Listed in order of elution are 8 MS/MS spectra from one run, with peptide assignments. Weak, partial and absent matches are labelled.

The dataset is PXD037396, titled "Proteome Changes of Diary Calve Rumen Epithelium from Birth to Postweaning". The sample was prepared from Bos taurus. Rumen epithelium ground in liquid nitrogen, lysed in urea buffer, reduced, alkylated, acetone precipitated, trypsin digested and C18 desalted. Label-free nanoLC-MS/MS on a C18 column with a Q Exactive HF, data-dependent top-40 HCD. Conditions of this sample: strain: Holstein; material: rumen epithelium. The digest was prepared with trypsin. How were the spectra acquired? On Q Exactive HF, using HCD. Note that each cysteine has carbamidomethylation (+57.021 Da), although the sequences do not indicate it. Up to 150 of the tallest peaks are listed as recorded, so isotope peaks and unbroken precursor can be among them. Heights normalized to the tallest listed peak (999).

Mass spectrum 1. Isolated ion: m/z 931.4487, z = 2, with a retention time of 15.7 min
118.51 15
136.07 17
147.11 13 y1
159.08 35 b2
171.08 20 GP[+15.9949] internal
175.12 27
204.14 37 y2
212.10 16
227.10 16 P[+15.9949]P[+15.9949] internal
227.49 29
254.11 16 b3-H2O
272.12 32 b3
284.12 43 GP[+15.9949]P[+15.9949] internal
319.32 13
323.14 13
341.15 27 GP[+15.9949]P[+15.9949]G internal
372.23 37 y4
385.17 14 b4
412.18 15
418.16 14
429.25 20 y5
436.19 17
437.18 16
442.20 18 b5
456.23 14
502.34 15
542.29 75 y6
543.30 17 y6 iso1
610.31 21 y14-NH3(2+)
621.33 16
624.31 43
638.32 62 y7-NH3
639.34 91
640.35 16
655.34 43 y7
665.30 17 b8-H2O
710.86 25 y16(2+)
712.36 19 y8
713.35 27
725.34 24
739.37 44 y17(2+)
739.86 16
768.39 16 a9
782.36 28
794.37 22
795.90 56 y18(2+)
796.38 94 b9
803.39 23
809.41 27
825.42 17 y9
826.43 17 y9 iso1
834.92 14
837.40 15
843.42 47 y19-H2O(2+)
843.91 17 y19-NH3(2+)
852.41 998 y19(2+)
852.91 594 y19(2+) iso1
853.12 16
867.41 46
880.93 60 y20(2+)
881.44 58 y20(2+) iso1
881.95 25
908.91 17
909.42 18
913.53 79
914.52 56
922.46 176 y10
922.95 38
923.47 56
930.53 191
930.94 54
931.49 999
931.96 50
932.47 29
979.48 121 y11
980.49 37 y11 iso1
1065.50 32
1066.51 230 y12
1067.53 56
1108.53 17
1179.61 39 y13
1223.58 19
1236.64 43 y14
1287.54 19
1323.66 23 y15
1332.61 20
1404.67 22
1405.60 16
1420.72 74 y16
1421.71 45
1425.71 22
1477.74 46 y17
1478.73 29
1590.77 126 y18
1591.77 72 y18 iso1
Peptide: TGP[+15.9949]P[+15.9949]GPSGISGPP[+15.9949]GP[+15.9949]P[+15.9949]GPAGK (65%) / TGP[+15.9949]P[+15.9949]GPSGISGP[+15.9949]PGP[+15.9949]P[+15.9949]GPAGK (5%)

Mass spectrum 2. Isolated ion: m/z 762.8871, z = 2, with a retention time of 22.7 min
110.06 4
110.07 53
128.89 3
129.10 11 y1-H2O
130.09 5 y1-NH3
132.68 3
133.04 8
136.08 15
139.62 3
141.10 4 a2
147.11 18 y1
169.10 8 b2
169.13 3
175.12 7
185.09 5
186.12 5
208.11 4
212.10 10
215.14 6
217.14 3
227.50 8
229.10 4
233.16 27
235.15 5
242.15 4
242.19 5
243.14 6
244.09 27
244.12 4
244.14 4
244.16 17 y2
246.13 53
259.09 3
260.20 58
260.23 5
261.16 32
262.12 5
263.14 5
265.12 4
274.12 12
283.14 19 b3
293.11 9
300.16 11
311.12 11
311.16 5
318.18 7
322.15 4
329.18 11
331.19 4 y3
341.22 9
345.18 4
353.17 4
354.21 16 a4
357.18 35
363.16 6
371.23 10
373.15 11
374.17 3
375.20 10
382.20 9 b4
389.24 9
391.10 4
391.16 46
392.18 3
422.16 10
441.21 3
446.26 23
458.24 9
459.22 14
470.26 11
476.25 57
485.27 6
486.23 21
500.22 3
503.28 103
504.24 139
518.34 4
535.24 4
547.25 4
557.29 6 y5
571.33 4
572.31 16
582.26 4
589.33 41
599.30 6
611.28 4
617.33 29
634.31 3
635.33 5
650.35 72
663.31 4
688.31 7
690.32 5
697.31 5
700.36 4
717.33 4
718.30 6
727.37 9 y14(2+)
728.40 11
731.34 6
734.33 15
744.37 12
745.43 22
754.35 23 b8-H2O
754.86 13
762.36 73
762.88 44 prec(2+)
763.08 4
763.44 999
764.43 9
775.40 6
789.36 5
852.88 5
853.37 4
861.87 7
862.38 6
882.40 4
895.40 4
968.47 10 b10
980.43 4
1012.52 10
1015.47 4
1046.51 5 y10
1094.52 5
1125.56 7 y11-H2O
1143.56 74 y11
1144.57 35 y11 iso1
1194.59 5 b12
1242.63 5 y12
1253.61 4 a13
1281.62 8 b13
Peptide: APNVPAAEPVPESPK plus a sodium ion in place of a proton (+21.982 Da), site not determined (40%)

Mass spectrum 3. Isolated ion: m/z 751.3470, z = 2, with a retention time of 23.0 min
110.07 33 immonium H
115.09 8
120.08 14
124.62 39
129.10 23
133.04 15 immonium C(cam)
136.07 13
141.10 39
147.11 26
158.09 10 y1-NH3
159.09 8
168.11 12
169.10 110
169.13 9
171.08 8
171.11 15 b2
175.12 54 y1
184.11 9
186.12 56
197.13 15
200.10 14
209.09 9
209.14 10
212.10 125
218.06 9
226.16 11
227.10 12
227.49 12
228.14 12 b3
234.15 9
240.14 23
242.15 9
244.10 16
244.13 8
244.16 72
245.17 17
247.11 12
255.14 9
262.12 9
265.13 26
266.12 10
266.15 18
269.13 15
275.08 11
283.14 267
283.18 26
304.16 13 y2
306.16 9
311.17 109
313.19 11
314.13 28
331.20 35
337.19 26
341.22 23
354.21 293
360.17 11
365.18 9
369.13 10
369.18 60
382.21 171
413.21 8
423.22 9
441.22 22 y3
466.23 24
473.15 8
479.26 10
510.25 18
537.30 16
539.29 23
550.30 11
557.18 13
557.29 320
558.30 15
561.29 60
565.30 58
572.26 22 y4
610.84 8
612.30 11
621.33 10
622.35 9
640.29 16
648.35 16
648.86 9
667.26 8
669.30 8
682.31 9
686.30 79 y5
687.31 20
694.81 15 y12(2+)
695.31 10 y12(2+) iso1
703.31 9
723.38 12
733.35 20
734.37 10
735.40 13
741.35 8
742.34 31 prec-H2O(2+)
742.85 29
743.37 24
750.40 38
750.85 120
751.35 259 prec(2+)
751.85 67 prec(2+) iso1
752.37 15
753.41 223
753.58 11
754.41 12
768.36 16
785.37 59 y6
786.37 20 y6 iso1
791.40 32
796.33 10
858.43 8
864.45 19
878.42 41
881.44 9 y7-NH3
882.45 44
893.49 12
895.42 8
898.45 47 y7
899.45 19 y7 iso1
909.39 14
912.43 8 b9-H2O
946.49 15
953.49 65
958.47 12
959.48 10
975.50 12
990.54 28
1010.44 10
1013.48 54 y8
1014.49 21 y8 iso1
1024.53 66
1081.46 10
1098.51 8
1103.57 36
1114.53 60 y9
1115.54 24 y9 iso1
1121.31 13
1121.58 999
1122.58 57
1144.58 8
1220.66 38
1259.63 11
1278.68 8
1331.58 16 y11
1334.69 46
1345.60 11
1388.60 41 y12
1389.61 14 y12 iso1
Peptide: IGGCTDLVNMHER (90%)
Intensity explained: 18%; Bond coverage: 12 of 12; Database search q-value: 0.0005

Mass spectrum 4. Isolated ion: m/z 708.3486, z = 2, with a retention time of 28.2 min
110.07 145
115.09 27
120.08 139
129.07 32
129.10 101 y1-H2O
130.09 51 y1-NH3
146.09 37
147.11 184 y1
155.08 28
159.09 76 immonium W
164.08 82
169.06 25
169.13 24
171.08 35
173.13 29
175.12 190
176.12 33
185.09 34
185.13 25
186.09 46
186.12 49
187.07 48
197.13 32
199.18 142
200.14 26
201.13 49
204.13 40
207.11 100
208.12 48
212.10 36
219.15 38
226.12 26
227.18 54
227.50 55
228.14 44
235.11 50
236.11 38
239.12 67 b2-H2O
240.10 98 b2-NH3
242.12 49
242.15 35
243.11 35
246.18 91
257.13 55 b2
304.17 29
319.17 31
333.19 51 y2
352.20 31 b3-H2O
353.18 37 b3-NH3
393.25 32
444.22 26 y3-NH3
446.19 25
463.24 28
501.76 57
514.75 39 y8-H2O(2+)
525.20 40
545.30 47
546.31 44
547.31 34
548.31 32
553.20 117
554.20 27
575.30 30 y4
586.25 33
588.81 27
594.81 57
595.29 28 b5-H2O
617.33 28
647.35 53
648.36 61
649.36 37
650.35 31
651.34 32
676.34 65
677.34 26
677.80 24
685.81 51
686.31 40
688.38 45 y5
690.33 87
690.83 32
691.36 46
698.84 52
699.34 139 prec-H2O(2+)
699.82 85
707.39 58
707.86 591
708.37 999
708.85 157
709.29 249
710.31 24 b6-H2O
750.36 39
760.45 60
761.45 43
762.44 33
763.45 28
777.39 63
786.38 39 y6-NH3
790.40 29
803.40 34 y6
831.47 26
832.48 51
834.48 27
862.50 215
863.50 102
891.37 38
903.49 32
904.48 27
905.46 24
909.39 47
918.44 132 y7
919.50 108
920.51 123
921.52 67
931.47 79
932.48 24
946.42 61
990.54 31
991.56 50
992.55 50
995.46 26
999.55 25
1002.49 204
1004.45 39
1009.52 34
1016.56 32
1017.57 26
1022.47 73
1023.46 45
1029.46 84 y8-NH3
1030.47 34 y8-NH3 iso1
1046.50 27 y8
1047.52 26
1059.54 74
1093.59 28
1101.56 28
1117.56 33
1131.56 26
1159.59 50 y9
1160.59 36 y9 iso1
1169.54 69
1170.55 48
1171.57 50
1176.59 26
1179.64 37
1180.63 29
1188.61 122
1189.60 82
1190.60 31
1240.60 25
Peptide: QQIQN[+0.9840]DLNQWK (98%)
Intensity explained: 16%; Bond coverage: 8 of 10; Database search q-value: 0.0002

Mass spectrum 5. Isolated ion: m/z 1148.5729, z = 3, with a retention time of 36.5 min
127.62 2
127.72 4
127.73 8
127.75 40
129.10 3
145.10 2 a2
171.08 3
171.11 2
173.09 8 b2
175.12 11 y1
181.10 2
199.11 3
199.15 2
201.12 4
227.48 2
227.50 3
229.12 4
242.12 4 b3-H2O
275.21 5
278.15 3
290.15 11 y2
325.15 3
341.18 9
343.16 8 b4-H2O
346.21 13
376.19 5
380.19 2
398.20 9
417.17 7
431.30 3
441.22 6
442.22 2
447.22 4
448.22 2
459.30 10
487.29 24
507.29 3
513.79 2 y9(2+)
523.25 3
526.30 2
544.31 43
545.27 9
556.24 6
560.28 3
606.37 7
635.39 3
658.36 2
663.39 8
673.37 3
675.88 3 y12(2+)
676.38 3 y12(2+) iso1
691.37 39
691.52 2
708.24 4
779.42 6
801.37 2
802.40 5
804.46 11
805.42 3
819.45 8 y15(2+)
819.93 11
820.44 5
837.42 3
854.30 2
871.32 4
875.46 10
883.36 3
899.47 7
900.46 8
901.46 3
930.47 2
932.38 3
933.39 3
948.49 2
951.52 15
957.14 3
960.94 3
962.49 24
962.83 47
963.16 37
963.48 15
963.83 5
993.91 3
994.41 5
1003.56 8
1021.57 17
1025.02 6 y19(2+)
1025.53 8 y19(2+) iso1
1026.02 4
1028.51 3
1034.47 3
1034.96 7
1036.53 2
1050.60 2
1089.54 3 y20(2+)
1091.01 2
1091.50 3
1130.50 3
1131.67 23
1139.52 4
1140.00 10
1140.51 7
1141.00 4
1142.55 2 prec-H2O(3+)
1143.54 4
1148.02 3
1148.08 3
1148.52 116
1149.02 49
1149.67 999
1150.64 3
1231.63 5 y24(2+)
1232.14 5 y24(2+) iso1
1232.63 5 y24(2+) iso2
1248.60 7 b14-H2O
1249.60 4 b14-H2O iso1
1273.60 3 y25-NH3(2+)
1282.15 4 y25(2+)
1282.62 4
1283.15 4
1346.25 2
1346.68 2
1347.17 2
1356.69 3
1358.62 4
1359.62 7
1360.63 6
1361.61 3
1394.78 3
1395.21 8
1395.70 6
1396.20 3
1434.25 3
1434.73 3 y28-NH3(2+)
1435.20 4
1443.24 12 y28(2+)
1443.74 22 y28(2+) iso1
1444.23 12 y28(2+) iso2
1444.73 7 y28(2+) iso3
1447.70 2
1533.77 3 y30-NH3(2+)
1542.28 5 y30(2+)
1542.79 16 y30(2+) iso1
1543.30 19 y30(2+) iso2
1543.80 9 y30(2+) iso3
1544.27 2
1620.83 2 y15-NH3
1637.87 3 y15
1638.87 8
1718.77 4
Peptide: TASTPTPPQTGGGLEPQAN[+0.9840]GETPQVAVVVRPDDR (85%)
Intensity explained: 10%; Bond coverage: 12 of 33

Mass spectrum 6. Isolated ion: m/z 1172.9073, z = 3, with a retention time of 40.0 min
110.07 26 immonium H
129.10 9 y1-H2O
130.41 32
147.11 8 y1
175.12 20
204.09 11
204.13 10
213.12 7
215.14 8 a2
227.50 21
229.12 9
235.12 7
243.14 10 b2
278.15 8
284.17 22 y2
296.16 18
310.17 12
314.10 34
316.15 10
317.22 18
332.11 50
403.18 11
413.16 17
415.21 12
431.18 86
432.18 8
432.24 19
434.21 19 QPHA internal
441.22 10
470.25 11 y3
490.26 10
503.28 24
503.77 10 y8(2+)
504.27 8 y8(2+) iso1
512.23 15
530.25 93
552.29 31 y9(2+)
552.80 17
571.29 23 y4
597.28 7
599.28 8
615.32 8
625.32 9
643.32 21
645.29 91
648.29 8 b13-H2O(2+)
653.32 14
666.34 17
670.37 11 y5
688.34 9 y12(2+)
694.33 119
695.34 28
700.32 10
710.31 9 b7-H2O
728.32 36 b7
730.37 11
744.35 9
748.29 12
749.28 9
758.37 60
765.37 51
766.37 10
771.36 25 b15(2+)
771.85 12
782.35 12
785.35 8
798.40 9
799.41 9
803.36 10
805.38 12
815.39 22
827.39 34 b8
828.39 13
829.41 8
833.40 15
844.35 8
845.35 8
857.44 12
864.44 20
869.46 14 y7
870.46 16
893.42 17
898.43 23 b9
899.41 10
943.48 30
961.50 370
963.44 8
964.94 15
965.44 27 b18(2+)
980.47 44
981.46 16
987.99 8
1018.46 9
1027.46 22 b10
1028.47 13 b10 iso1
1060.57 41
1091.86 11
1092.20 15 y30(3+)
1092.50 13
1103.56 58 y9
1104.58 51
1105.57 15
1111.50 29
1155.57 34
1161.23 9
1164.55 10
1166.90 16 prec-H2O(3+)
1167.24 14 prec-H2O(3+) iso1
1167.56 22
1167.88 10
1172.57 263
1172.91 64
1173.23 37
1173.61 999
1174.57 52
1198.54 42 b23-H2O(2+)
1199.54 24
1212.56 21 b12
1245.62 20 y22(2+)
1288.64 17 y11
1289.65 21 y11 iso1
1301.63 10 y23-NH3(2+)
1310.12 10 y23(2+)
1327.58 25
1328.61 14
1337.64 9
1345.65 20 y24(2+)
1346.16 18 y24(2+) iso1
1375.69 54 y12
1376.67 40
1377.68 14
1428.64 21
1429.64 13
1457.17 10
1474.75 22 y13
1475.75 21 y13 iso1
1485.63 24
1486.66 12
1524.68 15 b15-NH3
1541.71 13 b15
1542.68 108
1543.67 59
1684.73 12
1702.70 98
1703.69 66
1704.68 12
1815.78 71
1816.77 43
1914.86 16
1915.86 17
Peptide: IESSSSHVAEGQTLDLN[+0.9840]CLVSGQPHAQVTWHK (60%) / IESSSSHVAEGQTLDLNCLVSGQPHAQVTWHK picked at isotope +1 (30%)

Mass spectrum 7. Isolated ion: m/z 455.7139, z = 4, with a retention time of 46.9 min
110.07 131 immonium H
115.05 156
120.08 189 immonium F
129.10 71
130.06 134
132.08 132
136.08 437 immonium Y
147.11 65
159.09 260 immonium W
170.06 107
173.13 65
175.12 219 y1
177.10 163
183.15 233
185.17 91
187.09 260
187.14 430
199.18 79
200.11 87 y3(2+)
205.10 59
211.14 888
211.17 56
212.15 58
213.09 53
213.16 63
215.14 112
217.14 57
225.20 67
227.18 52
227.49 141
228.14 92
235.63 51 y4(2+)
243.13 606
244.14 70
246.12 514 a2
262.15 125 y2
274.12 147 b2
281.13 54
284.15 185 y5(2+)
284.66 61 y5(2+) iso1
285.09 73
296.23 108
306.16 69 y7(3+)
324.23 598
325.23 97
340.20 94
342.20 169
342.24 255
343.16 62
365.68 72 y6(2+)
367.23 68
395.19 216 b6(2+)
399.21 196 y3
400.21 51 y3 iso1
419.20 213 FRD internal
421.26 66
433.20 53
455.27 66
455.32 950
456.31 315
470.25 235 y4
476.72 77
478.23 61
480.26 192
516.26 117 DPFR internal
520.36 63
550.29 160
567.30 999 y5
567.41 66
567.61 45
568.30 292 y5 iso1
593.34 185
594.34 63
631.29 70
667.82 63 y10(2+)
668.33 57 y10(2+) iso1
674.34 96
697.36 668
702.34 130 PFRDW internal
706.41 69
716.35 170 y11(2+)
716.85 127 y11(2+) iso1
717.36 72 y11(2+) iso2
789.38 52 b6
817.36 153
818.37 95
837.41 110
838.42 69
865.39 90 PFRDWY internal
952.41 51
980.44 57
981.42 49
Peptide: SWDPFRDWYPAHSR (99%)
Intensity explained: 37%; Bond coverage: 11 of 13; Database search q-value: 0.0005

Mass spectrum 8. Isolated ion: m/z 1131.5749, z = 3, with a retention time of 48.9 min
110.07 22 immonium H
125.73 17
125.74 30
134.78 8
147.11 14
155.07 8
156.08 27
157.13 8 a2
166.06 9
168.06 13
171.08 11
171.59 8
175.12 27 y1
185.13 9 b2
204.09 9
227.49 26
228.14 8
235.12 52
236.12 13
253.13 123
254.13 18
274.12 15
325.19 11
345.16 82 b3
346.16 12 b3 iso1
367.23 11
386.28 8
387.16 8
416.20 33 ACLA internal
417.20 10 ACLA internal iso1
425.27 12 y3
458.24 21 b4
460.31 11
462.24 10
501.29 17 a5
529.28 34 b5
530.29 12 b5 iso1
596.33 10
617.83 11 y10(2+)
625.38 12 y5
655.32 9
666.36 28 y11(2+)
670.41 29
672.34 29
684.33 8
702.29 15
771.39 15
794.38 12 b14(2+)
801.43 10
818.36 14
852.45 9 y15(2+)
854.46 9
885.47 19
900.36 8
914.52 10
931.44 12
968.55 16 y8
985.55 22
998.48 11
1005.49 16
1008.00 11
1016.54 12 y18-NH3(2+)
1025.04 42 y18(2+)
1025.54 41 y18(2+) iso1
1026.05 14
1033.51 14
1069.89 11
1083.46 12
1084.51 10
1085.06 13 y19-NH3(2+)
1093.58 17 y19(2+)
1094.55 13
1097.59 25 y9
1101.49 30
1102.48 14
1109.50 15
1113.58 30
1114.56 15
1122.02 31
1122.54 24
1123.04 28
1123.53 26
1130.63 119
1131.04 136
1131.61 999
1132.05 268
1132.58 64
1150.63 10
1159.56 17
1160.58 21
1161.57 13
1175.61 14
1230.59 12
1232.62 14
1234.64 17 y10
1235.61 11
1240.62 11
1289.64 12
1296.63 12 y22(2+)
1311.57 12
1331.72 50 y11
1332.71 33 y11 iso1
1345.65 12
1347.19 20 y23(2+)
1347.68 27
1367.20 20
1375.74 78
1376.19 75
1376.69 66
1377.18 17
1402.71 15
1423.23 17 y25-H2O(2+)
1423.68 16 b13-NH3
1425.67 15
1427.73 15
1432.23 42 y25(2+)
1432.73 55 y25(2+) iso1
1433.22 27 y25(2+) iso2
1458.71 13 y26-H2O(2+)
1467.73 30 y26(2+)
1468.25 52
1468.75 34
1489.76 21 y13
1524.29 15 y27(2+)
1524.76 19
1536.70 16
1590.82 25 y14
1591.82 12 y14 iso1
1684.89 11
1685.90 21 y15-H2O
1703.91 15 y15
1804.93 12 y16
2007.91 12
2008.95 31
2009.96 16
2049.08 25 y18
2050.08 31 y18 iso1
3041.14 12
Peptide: IACLALGTNEYHPFTLTSAPHEETLSLHIR picked at isotope +1 (98%)
Intensity explained: 24%; Bond coverage: 19 of 29; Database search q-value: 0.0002